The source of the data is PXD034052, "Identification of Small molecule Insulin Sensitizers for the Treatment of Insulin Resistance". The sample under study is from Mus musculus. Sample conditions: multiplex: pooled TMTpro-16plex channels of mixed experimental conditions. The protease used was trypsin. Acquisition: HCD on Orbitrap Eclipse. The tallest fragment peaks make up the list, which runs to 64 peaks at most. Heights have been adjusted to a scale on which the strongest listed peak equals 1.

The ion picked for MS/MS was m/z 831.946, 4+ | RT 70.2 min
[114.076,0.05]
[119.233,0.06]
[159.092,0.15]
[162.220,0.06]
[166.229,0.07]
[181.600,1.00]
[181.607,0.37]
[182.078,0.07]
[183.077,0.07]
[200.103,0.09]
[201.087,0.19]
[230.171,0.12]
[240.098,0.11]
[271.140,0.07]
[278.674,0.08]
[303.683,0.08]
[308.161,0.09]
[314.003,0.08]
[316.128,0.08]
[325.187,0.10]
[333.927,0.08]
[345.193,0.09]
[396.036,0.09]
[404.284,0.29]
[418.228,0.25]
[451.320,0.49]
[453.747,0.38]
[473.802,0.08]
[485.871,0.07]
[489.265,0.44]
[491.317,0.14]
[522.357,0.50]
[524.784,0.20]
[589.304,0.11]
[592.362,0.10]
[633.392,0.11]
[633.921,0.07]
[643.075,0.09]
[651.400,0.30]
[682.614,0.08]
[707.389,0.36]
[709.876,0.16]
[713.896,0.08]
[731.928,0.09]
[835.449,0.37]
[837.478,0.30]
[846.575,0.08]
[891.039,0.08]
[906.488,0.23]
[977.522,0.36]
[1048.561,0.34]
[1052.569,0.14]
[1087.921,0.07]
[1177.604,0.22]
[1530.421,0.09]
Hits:
  (tmtpro)-VSTDQAAAEQLTLAQAELQSQWEAK(tmtpro) (99%)
Molecular formula: C132[13C]14H236N34[15N]4O49
Calculated monoisotopic mass: 3323.7494 Da
Bonds covered: 14 of 24
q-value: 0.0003
From protein: FK506-binding protein 15 (Fkbp15, Q6P9Q6)
Position in protein: 782-806
Neutral mass: 3323.755 Da
Marked peaks:
[114.076,0.05] [unassigned]
[119.233,0.06] [unassigned]
[159.092,0.15] [imm(W)]
[162.220,0.06] [unassigned]
[166.229,0.07] [unassigned]
[181.600,1.00] [unassigned]
[181.607,0.37] [unassigned]
[182.078,0.07] [unassigned]
[183.077,0.07] [int. AE-H2O]
[200.103,0.09] [int. QA]
[201.087,0.19] [int. AE]
[230.171,0.12] [unassigned]
[240.098,0.11] [unassigned]
[271.140,0.07] [int. QAA]
[278.674,0.08] [unassigned]
[303.683,0.08] [unassigned]
[308.161,0.09] [unassigned]
[314.003,0.08] [unassigned]
[316.128,0.08] [int. WE]
[325.187,0.10] [unassigned]
[333.927,0.08] [unassigned]
[345.193,0.09] [unassigned]
[396.036,0.09] [unassigned]
[404.284,0.29] [b1+]
[418.228,0.25] [unassigned]
[451.320,0.49] [y1+]
[453.747,0.38] [unassigned]
[473.802,0.08] [unassigned]
[485.871,0.07] [unassigned]
[489.265,0.44] [unassigned]
[491.317,0.14] [b2+]
[522.357,0.50] [y2+]
[524.784,0.20] [unassigned]
[589.304,0.11] [unassigned]
[592.362,0.10] [b3+]
[633.392,0.11] [y3-H2O+]
[633.921,0.07] [unassigned]
[643.075,0.09] [unassigned]
[651.400,0.30] [y3+]
[682.614,0.08] [unassigned]
[707.389,0.36] [b4+]
[709.876,0.16] [unassigned]
[713.896,0.08] [unassigned]
[731.928,0.09] [unassigned]
[835.449,0.37] [b5+]
[837.478,0.30] [y4+]
[846.575,0.08] [unassigned]
[891.039,0.08] [unassigned]
[906.488,0.23] [b6+]
[977.522,0.36] [b7+]
[1048.561,0.34] [b8+]
[1052.569,0.14] [y6+]
[1087.921,0.07] [unassigned]
[1177.604,0.22] [b9+]
[1530.421,0.09] [unassigned]